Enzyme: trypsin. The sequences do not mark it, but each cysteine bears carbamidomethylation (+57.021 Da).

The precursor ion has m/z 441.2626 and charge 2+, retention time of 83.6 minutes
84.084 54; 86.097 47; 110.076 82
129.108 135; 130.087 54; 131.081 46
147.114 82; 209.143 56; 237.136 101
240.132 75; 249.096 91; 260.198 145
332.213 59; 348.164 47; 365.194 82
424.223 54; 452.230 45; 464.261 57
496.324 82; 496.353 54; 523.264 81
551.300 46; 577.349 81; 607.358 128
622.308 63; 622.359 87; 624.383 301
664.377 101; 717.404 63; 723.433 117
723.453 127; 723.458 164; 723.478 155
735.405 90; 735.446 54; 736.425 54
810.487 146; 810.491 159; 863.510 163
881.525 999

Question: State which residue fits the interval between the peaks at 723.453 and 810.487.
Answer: The gap is 87.034, which matches serine (S), residue mass 87.032.

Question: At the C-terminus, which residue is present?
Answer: That is lysine (K).

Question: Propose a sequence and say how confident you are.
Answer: ASVQHVLK
Confidence: near certain, 99%

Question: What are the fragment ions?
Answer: {"147.114": "y1", "260.198": "y2", "496.324": "y4", "624.383": "y5", "723.453": "y6", "810.487": "y7", "523.264": "b5", "735.405": "b7", "130.087": "y1-17", "607.358": "y5-17", "240.132": "b3-18", "717.404": "b7-18", "131.081": "a2", "881.525": "prec", "365.194": "internal VQH", "452.230": "internal SVQH", "464.261": "internal VQHV", "86.097": "immonium L/I"}

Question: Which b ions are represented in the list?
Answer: b5 and b7.

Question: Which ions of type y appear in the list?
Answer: y1, y2, y4, y5, y6 and y7.